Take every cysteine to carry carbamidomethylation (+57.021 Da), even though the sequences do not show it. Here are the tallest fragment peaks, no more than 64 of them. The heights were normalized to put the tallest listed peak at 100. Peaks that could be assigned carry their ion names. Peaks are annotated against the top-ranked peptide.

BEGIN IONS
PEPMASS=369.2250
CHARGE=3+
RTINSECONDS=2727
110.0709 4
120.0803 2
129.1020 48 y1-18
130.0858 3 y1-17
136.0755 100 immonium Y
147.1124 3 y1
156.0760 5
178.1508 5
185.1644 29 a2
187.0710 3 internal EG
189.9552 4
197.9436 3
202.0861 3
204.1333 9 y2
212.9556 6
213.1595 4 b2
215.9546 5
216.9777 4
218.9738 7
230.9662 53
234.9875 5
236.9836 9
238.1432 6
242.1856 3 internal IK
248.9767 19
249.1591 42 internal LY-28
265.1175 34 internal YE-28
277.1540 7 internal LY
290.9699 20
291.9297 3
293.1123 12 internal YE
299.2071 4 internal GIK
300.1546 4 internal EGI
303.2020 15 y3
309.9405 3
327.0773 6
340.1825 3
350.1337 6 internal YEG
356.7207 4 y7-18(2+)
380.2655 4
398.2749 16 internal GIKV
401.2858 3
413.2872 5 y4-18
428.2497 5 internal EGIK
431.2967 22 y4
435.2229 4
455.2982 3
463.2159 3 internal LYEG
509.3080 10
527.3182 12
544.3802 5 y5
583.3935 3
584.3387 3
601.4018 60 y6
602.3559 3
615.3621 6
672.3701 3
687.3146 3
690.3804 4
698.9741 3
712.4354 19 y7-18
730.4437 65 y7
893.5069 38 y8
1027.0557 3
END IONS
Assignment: VLYEGIKVGK
Estimated confidence: secure, 99%
Calculated monoisotopic mass: 1104.6543 Da
Intensity explained: 70%
Stretches of unproven order: V1-L2

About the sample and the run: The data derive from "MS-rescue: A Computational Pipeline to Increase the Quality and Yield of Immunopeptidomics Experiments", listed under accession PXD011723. The sample was sourced from Homo sapiens. Detergent lysis, W6/32 anti-HLA class I immunoprecipitation, acid elution, reversed-phase prefractionation pooled into two fractions (odd/even), nano-UPLC-MS/MS on Orbitrap Fusion Lumos, unspecific cleavage, label-free. The peptides went into the measurement without being digested by a protease. MS instrument: Orbitrap Fusion Lumos.